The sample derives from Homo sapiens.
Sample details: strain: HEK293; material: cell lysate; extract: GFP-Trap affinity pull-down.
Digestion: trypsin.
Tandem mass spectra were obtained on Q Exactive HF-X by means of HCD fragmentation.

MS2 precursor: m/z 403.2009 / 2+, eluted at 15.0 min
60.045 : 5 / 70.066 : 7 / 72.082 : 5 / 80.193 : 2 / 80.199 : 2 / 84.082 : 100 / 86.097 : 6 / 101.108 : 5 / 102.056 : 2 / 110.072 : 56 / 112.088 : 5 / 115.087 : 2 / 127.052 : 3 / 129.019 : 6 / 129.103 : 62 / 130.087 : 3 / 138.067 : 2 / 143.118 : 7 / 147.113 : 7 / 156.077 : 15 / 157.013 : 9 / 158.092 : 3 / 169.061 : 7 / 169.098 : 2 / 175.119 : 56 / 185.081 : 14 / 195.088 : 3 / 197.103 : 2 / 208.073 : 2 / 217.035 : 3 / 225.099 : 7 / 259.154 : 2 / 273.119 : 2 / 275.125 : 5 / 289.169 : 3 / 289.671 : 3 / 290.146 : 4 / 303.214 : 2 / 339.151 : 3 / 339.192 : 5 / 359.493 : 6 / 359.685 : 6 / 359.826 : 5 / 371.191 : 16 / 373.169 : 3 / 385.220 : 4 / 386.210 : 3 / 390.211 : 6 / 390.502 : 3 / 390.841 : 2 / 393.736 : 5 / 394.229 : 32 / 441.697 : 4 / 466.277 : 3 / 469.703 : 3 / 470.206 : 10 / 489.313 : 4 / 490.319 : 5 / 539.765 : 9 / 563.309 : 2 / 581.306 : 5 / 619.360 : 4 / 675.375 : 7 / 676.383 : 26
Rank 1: SHGYSVR, 0.80
Measured neutral mass: 804.387 Da
Ion assignments:
175.119  y1
110.072  immonium H
225.099  b2
359.685  y6(2+)
112.088  immonium R-NH3
60.045  a1
72.082  immonium V
581.306  y5
158.092  y1-NH3
197.103  a2